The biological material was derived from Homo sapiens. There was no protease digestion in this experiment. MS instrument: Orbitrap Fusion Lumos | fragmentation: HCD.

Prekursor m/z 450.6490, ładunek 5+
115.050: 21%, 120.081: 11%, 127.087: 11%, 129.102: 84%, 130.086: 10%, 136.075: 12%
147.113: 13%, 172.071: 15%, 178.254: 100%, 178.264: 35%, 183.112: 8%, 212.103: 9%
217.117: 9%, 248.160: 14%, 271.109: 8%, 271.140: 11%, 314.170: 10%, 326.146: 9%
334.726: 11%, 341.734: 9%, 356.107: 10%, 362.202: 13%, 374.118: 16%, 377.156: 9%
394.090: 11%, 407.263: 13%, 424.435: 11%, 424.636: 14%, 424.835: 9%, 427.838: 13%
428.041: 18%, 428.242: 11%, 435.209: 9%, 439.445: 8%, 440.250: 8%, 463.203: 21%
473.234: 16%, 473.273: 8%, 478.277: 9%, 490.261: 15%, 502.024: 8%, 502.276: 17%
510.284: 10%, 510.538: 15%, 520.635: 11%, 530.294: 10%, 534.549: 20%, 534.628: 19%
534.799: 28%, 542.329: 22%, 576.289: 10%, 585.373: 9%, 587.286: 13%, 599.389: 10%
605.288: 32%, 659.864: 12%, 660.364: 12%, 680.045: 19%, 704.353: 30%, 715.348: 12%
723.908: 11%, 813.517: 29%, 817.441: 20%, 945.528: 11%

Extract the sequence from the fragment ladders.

A precursor at m/z 450.6490 with charge 5+ means a neutral mass of 2248.209 Da.

y series, read from the C-terminus, beginning at water plus a proton (19.018):
y1 147.113: +128.095 = K
y2 248.160: +101.047 = T
y3 362.202: +114.042 = N
y4 490.261: +128.059 = Q
y5 605.288: +115.027 = D
y6 704.353: +99.065 = V
y7 817.441: +113.088 = L/I
y8 945.528: +128.087 = K
From: last y ion; to: whole peptide (MH+); difference: 1303.69 = residues left unassigned

The b series is read from the N-terminus and starts from a proton (1.007):
b? 115.050: +114.043 = a gap consistent with N, or G + G
b? 212.103: +97.053 = P
b? 326.146: +114.043 = N

Across the two ladders, b 326.146 to the complement of y 945.528: 978.55 = residues left unassigned

Together the steps give [114.043 Da]PN[978.55 Da]KLVDQNTK, with each open stretch written as its mass. L = Leu or Ile.

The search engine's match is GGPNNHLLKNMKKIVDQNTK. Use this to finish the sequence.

GG accounts for the 114.043 gap (calc. 114.043).
NHLLKNMK accounts for the 978.55 gap (calc. 978.543).
Calculated mass 2248.211 Da; observed 2248.209 Da.

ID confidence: almost certain, 99%
Annotated peaks: 115.050 is b2, 129.102 is y1-18, 130.086 is y1-17, 147.113 is y1, 212.103 is b3, 248.160 is y2, 326.146 is b4, 362.202 is y3, 427.838 is y18^5, 428.041 is y18^5 M+1, 428.242 is y18^5 M+2, 463.203 is PNNH internal, 473.234 is y4-17, 473.273 is y8^2, 478.277 is NHLL internal, 490.261 is y4, 520.635 is y13^3, 576.289 is PNNHL internal, 605.288 is y5, 659.864 is y11^2, 660.364 is y11^2 M+1, 680.045 is y17^3, 704.353 is y6, 723.908 is y12^2, 817.441 is y7, 945.528 is y8